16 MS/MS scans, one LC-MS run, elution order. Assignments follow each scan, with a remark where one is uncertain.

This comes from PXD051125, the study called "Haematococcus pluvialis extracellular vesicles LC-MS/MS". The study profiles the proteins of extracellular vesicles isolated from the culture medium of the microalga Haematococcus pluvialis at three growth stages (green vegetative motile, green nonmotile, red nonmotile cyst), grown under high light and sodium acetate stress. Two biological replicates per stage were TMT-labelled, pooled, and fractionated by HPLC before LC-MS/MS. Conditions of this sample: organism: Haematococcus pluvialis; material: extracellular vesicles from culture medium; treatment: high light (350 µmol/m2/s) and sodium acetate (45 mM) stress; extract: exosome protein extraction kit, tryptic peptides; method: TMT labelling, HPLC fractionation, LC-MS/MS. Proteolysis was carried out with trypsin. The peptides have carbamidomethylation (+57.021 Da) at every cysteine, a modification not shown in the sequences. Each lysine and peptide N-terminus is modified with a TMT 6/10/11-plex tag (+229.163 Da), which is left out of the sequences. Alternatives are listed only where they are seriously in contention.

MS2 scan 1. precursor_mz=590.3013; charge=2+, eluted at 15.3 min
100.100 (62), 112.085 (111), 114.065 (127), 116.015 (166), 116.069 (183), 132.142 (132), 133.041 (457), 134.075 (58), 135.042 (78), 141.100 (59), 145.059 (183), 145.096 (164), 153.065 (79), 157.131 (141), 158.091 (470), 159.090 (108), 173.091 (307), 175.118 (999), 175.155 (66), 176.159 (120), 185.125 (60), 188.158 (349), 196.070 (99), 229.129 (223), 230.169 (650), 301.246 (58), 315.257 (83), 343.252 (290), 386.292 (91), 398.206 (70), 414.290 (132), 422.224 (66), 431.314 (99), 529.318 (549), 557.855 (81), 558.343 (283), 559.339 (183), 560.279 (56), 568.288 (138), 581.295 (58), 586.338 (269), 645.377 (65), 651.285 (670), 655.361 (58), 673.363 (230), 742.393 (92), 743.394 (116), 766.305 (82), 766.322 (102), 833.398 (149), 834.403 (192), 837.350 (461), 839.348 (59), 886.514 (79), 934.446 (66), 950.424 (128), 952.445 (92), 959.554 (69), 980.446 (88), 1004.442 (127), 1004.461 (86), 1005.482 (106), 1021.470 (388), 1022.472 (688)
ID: LADGSCTAR, 99%
Peak annotations:
175.118 y1
651.285 y6
837.350 y8
343.252 b1
414.290 b2
529.318 b3
586.338 b4
673.363 b5
833.398 b6
934.446 b7
1005.482 b8
158.091 y1-NH3
229.129 y2-NH3
655.361 b5-H2O
315.257 a1
386.292 a2
558.343 a4
645.377 a5
581.295 parent-H2O++
145.059 GS internal
145.096 TA-CO internal
173.091 TA internal
112.085 Imm-R-NH3
133.041 Imm-C(cam)
230.169 tag ion

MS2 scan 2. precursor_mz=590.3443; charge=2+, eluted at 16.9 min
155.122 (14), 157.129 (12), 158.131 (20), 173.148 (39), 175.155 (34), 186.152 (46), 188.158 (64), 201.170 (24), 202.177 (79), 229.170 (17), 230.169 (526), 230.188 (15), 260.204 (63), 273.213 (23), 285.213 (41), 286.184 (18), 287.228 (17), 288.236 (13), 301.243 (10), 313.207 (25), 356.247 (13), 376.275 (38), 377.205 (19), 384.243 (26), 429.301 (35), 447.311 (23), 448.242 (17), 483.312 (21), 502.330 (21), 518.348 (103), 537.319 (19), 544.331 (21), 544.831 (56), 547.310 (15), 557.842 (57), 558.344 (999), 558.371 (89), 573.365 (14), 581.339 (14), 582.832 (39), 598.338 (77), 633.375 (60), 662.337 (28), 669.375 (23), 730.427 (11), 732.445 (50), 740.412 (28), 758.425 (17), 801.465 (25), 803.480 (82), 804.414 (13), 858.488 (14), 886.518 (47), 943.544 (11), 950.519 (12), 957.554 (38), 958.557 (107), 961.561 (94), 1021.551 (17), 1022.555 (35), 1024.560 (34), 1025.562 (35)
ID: M(+15.99)AVDAAK, 90%
Peak annotations:
376.275 y1
447.311 y2
518.348 y3
633.375 y4
732.445 y5
803.480 y6
377.205 b1
448.242 b2
547.310 b3
662.337 b4
804.414 b6
429.301 y2-H2O
384.243 b2-CH4SO
483.312 b3-CH4SO
598.338 b4-CH4SO
669.375 b5-CH4SO
740.412 b6-CH4SO
558.344 parent-CH4SO++
581.339 parent-H2O++
230.169 tag ion

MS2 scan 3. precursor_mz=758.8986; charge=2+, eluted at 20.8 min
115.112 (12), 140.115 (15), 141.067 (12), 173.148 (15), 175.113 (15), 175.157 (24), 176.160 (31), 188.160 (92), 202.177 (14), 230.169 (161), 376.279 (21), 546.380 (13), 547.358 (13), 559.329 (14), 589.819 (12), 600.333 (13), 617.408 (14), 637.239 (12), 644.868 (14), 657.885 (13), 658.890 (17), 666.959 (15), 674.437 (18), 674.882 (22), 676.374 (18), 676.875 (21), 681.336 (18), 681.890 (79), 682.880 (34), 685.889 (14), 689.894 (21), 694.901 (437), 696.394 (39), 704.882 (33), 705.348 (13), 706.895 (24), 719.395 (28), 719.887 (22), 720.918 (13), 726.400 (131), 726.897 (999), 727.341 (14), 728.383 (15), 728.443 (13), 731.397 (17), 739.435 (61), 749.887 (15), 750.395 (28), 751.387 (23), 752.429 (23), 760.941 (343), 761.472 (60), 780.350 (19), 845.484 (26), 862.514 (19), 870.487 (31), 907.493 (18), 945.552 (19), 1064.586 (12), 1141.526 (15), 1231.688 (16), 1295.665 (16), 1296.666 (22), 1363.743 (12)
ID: M(+15.99)MM(+15.99)TSGAAVK, 40% / M(+15.99)M(+15.99)MTSGAAVK, 35% / MM(+15.99)M(+15.99)TSGAAVK, 10%
Peak annotations, taking the likeliest candidate:
376.279 y1
546.380 y3
617.408 y4
674.437 y5
761.472 y6
862.514 y7
1141.526 b9
845.484 y7-NH3
945.552 y8-CH4SO
726.897 parent-CH4SO++
749.887 parent-H2O++
750.395 parent-NH3++
230.169 tag ion

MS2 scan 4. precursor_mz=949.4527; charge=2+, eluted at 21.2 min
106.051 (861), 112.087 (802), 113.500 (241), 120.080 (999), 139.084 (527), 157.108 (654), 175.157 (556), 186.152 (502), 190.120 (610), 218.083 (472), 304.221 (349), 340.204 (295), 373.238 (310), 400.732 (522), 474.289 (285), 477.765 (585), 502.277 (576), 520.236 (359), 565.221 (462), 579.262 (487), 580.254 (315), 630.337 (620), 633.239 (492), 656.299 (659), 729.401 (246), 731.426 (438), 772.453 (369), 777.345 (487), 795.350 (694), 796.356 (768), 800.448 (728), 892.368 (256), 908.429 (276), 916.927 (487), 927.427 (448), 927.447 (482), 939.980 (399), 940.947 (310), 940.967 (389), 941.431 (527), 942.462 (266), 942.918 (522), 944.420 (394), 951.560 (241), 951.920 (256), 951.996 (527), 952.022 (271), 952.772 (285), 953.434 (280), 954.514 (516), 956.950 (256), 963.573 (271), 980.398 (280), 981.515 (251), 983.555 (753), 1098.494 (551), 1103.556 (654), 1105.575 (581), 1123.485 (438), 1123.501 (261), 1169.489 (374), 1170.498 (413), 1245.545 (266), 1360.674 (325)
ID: GNTQVASTDQFQCGR, 90%
Peak annotations:
520.236 y4
795.350 y6
1169.489 y10
502.277 b3
630.337 b4
729.401 b5
800.448 b6
1103.556 b9
157.108 y1-H2O
892.368 y7-H2O
1360.674 b11-H2O
373.238 a2
474.289 a3
940.947 parent-NH3++
112.087 Imm-R-NH3
120.080 Imm-F
1170.498 y10 M+1

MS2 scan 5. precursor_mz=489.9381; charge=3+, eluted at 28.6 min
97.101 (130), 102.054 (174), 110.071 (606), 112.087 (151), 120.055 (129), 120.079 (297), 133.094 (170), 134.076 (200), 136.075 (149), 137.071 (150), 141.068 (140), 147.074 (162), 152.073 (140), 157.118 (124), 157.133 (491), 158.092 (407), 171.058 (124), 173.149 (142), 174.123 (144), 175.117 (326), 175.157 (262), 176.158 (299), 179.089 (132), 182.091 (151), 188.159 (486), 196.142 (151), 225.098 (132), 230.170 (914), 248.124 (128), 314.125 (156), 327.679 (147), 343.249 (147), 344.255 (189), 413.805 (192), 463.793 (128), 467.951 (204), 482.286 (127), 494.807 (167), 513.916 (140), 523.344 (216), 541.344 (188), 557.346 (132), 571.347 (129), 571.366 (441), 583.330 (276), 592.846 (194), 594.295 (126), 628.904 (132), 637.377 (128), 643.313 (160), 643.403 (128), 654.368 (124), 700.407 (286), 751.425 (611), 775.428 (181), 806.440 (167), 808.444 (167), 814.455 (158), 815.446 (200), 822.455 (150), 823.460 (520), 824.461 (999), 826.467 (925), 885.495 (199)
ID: LLDENAALHSR, 95%
Peak annotations:
175.117 y1
583.330 y5
654.368 y6
343.249 b1
571.366 b3
700.407 b4
814.455 b5
885.495 b6
158.092 y1-NH3
102.054 Imm-E
110.071 Imm-H
112.087 Imm-R-NH3
230.170 tag ion

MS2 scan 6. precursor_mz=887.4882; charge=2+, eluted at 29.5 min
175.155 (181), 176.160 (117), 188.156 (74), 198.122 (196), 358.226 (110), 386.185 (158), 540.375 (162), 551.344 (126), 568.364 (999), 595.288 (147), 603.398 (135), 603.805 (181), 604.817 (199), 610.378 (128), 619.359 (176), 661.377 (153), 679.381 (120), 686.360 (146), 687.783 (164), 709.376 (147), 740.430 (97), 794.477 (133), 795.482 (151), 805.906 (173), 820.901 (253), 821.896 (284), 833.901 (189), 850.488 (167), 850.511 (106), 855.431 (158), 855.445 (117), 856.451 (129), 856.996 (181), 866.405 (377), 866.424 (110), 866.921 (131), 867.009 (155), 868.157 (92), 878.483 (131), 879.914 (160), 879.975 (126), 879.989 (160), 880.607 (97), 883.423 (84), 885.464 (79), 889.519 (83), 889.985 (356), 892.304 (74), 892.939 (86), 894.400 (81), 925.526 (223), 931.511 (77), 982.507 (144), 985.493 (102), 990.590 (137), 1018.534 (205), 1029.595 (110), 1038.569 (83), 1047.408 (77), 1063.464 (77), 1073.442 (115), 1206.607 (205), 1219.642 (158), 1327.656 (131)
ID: QPLPQGPGCYAK, 90%
Peak annotations:
610.378 y3
1206.607 y9
603.805 y9++
358.226 b1
568.364 b3
850.488 b6
1327.656 b10
595.288 y9-NH3++
551.344 b3-NH3
540.375 a3
878.483 parent-H2O++

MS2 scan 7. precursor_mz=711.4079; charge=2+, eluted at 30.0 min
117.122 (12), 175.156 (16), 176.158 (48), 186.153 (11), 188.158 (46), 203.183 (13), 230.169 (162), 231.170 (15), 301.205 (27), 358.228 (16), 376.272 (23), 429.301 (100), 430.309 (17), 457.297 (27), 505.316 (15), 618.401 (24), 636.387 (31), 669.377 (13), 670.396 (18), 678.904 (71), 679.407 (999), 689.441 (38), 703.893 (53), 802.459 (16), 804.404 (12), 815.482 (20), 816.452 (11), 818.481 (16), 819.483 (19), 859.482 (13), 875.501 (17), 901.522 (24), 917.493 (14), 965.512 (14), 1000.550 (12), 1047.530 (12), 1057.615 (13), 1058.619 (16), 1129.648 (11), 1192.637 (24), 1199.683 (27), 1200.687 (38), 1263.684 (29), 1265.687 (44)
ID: AGVM(+15.99)EALEK, 90%
Peak annotations:
376.272 y1
505.316 y2
618.401 y3
689.441 y4
818.481 y5
965.512 y6
301.205 b1
358.228 b2
457.297 b3
804.404 b6
917.493 b7
901.522 y6-CH4SO
669.377 b5-CH4SO
429.301 a3
679.407 parent-CH4SO++
230.169 tag ion

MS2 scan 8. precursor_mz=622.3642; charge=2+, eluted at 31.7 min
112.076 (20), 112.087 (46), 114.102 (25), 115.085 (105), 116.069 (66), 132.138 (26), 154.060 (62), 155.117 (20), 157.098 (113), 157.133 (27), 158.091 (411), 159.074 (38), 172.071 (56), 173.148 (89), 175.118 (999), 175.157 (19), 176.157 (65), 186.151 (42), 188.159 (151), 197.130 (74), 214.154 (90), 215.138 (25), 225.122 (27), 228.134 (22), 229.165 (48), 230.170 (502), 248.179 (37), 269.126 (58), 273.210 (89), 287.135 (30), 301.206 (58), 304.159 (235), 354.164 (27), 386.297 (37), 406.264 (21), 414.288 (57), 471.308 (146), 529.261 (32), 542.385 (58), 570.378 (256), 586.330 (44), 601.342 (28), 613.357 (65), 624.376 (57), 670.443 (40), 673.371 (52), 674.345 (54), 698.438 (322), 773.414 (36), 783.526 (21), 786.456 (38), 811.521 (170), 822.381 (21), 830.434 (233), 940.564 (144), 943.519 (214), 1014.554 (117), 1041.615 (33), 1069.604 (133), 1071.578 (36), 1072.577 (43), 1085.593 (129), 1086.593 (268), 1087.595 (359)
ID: ALGVQLEER, 99%
Peak annotations:
175.118 y1
304.159 y2
674.345 y5
773.414 y6
830.434 y7
943.519 y8
301.206 b1
414.288 b2
471.308 b3
570.378 b4
698.438 b5
811.521 b6
940.564 b7
1069.604 b8
158.091 y1-NH3
287.135 y2-NH3
529.261 y4-NH3
273.210 a1
386.297 a2
542.385 a4
670.443 a5
783.526 a6
1041.615 a8
613.357 parent-H2O++
157.098 GV internal
228.134 VQ internal
112.087 Imm-R-NH3
230.170 tag ion

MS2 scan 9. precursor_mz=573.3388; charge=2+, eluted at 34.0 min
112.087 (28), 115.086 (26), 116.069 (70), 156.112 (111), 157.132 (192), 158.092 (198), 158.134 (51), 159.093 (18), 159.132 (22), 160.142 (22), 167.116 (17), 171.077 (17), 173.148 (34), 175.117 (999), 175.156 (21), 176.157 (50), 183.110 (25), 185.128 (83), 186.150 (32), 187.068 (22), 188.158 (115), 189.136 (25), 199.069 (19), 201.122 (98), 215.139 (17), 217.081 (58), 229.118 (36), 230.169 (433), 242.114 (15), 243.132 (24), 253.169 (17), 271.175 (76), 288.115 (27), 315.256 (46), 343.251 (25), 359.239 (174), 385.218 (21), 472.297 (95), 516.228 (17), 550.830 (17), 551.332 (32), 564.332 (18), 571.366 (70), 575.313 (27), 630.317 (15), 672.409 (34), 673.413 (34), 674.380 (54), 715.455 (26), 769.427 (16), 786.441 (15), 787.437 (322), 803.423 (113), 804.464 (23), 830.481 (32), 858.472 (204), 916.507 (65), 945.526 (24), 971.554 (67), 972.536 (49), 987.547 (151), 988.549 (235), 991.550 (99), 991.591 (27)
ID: LEVTDAIR, 99%
Peak annotations:
175.117 y1
359.239 y3
575.313 y5
674.380 y6
803.423 y7
343.251 b1
472.297 b2
571.366 b3
672.409 b4
787.437 b5
858.472 b6
971.554 b7
158.092 y1-NH3
271.175 y2-NH3
769.427 b5-H2O
315.256 a1
830.481 a6
564.332 parent-H2O++
157.132 AI-CO internal
183.110 VT-H2O internal
185.128 AI internal
187.068 DA internal
199.069 TD-H2O internal
201.122 VT internal
217.081 TD internal
229.118 EV internal
288.115 TDA internal
112.087 Imm-R-NH3
230.169 tag ion
158.134 AI-CO internal M+1
159.093 y1-NH3 M+1

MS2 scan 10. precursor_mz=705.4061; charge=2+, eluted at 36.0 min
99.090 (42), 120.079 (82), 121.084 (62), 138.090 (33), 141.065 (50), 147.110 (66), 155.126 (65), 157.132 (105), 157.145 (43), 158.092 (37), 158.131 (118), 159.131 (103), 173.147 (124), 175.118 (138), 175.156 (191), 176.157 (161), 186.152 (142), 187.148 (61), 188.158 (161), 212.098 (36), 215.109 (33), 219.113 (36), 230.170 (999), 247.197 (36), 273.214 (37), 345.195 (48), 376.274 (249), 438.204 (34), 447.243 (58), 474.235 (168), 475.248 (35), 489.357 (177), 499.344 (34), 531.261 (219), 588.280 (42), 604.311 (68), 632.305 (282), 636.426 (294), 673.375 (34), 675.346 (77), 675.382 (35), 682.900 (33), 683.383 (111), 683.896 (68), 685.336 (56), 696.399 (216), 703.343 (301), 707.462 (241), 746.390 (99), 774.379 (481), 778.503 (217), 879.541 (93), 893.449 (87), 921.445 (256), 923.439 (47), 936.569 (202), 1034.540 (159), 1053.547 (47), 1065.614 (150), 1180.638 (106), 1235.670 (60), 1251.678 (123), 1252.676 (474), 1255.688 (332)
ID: DEGTAAFLK, 99%
Peak annotations:
376.274 y1
489.357 y2
636.426 y3
707.462 y4
778.503 y5
879.541 y6
936.569 y7
1065.614 y8
345.195 b1
474.235 b2
531.261 b3
632.305 b4
703.343 b5
774.379 b6
921.445 b7
1034.540 b8
685.336 b5-H2O
604.311 a4
675.346 a5
746.390 a6
893.449 a7
696.399 parent-H2O++
219.113 AF internal
120.079 Imm-F
230.170 tag ion

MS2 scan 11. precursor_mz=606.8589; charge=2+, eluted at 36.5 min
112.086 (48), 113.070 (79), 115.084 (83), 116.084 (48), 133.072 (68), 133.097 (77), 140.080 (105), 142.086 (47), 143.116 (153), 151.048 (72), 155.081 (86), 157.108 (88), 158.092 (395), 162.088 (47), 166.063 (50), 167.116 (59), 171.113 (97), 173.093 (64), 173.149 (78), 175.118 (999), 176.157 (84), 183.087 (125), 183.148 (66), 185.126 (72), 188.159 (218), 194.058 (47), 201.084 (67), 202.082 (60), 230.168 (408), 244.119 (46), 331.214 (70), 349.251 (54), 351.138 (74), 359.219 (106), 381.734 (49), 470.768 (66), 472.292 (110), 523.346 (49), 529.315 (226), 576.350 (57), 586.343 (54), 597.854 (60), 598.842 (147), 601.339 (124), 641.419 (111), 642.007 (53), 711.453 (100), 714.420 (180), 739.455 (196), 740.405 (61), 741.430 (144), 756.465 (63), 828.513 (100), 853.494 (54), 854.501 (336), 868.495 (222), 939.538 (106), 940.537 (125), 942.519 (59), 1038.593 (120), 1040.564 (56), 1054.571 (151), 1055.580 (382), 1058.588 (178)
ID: ELGPLEAVR, 99%
Peak annotations:
175.118 y1
741.430 y7
854.501 y8
359.219 b1
472.292 b2
529.315 b3
739.455 b5
868.495 b6
939.538 b7
1038.593 b8
157.108 y1-H2O
158.092 y1-NH3
331.214 a1
711.453 a5
597.854 parent-H2O++
112.086 Imm-R-NH3
230.168 tag ion
940.537 b7 M+1

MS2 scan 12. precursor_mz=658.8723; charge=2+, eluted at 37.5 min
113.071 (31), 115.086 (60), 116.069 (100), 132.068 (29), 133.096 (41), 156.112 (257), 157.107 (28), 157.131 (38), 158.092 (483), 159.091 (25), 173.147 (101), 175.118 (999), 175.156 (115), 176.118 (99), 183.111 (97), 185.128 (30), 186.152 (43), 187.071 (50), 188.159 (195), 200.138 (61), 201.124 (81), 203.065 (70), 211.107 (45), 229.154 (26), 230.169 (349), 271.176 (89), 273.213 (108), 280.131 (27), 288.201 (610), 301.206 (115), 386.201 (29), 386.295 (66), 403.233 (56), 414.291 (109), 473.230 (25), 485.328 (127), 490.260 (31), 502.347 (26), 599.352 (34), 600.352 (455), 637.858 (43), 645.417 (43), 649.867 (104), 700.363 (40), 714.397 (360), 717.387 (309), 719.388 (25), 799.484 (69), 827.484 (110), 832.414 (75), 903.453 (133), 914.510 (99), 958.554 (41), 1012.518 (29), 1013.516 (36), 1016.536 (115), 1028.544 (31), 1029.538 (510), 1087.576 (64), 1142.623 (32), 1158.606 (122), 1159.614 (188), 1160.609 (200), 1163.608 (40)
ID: ALADNLSDLR, 99%
Peak annotations:
175.118 y1
288.201 y2
403.233 y3
490.260 y4
717.387 y6
832.414 y7
903.453 y8
1016.536 y9
301.206 b1
414.291 b2
485.328 b3
600.352 b4
714.397 b5
827.484 b6
914.510 b7
1029.538 b8
1142.623 b9
157.107 y1-H2O
158.092 y1-NH3
271.176 y2-NH3
386.201 y3-NH3
473.230 y4-NH3
700.363 y6-NH3
1012.518 b8-NH3
273.213 a1
386.295 a2
799.484 a6
649.867 parent-H2O++
183.111 LS-H2O internal
185.128 LA internal
187.071 AD internal
201.124 LS internal
203.065 SD internal
230.169 tag ion
1013.516 b8-NH3 M+1

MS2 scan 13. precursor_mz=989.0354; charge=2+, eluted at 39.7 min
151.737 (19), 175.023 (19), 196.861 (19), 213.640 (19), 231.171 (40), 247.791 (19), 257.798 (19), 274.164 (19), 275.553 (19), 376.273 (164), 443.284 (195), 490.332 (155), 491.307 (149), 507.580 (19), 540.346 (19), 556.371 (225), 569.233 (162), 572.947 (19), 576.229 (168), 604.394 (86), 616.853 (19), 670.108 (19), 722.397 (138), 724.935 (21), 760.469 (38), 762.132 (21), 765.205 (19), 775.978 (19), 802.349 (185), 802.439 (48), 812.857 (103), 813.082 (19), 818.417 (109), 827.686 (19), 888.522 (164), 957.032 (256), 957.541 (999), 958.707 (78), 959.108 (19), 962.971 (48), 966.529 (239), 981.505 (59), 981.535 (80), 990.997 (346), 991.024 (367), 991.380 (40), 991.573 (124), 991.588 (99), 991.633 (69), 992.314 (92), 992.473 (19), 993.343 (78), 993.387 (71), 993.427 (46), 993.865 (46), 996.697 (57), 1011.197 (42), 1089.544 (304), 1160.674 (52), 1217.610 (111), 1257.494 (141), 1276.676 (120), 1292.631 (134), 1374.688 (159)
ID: VGGIM(+15.99)DAAEGAGVLDK, 99%
Peak annotations:
376.273 y1
491.307 y2
604.394 y3
760.469 y5
888.522 y7
443.284 b3
556.371 b4
818.417 b6
1089.544 b9
1217.610 b11

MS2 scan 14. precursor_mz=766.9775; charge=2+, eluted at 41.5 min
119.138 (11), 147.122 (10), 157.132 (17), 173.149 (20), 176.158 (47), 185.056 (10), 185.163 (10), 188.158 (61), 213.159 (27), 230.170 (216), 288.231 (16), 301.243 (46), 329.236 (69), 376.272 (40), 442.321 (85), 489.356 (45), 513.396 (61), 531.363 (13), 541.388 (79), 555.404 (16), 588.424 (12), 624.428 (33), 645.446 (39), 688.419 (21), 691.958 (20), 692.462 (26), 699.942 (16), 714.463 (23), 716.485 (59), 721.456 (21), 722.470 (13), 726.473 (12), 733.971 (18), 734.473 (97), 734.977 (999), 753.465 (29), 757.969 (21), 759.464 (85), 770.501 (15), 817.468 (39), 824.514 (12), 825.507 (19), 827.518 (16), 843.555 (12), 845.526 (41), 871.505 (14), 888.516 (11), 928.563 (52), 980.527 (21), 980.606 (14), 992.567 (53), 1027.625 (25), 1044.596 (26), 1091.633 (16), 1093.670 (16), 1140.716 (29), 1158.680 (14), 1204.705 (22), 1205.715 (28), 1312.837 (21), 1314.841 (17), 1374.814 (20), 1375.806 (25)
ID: VLVM(+15.99)EAGVLK, 99%
Peak annotations:
376.272 y1
489.356 y2
588.424 y3
645.446 y4
716.485 y5
845.526 y6
992.567 y7
1091.633 y8
1204.705 y9
329.236 b1
442.321 b2
541.388 b3
688.419 b4
817.468 b5
888.516 b6
1044.596 b8
827.518 y6-H2O
928.563 y7-CH4SO
1027.625 y8-CH4SO
1140.716 y9-CH4SO
624.428 b4-CH4SO
753.465 b5-CH4SO
1093.670 b9-CH4SO
301.243 a1
513.396 a3
734.977 parent-CH4SO++
757.969 parent-H2O++
230.170 tag ion
1205.715 y9 M+1

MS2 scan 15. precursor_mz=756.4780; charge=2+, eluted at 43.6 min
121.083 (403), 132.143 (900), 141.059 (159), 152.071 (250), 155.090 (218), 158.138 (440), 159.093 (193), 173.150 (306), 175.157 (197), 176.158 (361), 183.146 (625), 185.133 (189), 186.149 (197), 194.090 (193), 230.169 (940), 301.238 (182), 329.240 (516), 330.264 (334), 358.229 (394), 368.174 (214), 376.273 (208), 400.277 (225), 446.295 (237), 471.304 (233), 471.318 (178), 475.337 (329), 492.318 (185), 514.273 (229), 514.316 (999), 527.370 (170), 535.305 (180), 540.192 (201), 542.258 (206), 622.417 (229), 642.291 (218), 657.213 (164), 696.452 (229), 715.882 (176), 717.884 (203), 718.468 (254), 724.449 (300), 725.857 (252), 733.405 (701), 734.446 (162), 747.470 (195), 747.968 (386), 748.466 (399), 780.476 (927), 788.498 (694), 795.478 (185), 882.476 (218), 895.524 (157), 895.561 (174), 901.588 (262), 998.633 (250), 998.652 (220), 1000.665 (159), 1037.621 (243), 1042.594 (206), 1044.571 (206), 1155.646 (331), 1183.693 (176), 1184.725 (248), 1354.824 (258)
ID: VANPLALEVK, 99%
Peak annotations:
376.273 y1
475.337 y2
788.498 y5
901.588 y6
998.652 y7
329.240 b1
400.277 b2
514.316 b3
724.449 b5
795.478 b6
1037.621 b8
301.238 a1
696.452 a5
747.470 parent-H2O++
747.968 parent-NH3++
230.169 tag ion
748.466 parent-NH3++ M+1

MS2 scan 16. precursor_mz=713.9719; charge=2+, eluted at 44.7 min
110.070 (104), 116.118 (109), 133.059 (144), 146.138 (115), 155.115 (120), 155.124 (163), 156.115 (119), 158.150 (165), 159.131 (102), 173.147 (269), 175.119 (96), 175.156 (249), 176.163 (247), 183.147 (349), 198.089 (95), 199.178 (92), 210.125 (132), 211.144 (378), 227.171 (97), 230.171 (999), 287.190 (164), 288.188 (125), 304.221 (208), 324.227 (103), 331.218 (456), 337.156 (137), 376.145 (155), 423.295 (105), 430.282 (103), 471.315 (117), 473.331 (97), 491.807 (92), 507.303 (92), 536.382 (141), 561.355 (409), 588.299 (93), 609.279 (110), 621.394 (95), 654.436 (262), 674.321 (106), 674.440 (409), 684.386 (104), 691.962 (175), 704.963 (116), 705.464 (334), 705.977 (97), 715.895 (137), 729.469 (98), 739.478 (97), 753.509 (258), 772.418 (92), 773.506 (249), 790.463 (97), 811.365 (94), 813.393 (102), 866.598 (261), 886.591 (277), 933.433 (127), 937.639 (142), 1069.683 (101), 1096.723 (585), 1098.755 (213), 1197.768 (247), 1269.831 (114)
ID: TPILVLANK, 99%
Peak annotations:
561.355 y3
674.440 y4
773.506 y5
886.591 y6
1096.723 y8
331.218 b1
654.436 b4
753.509 b5
866.598 b6
937.639 b7
704.963 parent-H2O++
705.464 parent-NH3++
324.227 PIL internal
423.295 PILV internal
536.382 PILVL internal
230.171 tag ion